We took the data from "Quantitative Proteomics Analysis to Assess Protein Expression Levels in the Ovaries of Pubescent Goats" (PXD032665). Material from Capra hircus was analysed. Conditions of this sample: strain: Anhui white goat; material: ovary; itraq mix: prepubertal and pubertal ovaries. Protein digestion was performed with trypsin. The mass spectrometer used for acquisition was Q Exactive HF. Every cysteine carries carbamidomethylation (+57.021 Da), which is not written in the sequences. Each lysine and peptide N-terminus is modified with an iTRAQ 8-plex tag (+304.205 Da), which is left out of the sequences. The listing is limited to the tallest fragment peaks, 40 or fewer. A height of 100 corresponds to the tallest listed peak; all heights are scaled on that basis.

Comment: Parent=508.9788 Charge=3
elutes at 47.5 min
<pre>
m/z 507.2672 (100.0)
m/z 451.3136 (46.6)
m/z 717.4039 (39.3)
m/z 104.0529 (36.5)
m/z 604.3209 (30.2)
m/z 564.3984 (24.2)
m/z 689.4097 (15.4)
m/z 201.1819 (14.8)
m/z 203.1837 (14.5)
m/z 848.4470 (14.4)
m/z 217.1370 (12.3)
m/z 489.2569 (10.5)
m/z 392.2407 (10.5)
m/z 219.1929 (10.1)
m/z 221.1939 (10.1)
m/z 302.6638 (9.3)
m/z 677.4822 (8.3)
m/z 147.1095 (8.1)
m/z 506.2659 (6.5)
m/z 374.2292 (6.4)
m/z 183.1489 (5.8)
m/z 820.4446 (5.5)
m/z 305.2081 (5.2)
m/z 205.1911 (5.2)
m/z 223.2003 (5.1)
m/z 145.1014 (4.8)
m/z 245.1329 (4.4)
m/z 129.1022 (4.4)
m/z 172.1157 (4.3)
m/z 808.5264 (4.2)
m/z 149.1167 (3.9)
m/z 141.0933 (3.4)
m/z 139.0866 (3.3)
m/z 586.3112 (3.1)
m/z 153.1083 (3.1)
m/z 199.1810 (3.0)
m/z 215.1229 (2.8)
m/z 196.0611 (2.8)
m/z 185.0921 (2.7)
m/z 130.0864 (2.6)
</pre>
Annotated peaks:
| m/z | ion |
|---|---|
| 104.0529 | imm. M |
| 305.2081 | intact tag |
| 392.2407 | b1 |
| 451.3136 | y1 |
| 489.2569 | b2-H2O |
| 507.2672 | b2 |
| 564.3984 | y2 |
| 586.3112 | b3-H2O |
| 604.3209 | b3 |
| 677.4822 | y3 |
| 689.4097 | a4 |
| 717.4039 | b4 |
| 808.5264 | y4 |
| 820.4446 | a5 |
| 848.4470 | b5 |
Leading candidate: SDPIMLLK
Reliability: almost certain, 99%
Modifications: only the fixed ones; Molecular formula: C55[13C]14H121N15[15N]2O18S; Theoretical neutral mass: 1523.9207 Da; Error: -4.0 ppm; Explained intensity: 70%; Cleavages seen: 7 of 7; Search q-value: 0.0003; Precursor neutral mass: 1523.915 Da